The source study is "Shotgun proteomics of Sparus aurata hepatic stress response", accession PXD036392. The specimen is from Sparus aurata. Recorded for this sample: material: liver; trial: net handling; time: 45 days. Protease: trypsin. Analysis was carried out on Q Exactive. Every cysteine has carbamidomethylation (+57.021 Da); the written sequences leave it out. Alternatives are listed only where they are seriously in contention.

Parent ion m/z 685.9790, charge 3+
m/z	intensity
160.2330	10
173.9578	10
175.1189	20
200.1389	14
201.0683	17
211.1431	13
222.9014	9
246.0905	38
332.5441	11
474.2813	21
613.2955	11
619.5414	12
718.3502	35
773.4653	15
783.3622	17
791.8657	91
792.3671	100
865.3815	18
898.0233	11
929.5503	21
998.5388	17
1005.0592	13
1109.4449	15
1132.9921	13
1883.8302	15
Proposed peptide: MNLDPFDRFSDEDIWR
Probability correct: 90%
Close rivals: none in contention
Modifications: none; Chemical formula: C91H130N24O29S; Calculated monoisotopic mass: 2054.9156 Da; Error: -0.2 ppm; Matched intensity: 54%; Cleavages seen: 5 of 15; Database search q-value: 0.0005; Source protein: ATP-binding cassette, sub-family C (CFTR/MRP), member 2 (abcc2, A0A671YF49)
Explained peaks: y1 +R at 175.1189, y3 +IW at 474.2813, y5 +ED at 718.3502, y12++ at 791.8657, b2 +MN at 246.0905, y12++ isotope at 792.3671